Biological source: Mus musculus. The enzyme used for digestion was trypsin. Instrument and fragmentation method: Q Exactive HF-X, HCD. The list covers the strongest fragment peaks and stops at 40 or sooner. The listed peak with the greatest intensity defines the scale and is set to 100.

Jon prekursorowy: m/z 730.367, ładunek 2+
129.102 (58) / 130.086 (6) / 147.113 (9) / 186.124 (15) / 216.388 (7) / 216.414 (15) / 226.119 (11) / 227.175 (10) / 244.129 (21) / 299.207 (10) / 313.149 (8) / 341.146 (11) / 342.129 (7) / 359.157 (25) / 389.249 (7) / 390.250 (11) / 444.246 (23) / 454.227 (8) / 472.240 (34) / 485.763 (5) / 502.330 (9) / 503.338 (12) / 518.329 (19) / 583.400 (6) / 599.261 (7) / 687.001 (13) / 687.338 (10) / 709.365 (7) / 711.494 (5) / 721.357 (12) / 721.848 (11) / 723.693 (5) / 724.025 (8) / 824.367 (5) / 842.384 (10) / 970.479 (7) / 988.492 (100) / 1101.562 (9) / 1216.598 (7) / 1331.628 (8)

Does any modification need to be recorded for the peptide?
None to report.

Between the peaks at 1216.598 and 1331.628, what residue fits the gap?
Delta = 115.030; match: aspartate (D) (residue mass 115.027).

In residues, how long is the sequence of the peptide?
Length: 13 residues.

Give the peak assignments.
147.11 is y1 +K, 518.33 is y5, 988.49 is y9, 1216.60 is y11 +DI, 1331.63 is y12 +D, 244.13 is b2 +KD, 359.16 is b3 +D, 472.24 is b4 +I, 129.10 is y1-H2O, 130.09 is y1-NH3, 970.48 is y9-H2O, 226.12 is b2-H2O, 341.15 is b3-H2O, 342.13 is b3-NH3, 454.23 is b4-H2O, 599.26 is b11-NH3^2, 444.25 is a4, 721.36 is parent-H2O^2, 721.85 is parent-NH3^2, 186.12 is KG internal

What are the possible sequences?
KDDIPEEDKGSVK
Chance of being right: 0.99

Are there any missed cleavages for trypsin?
2: after K1 and K9.

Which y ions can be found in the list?
y1, y5, y9, y11 and y12.

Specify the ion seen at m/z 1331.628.
That peak, m/z 1331.628, is y12: the last 12 residues (DDIPEEDKGSVK), charge 1+.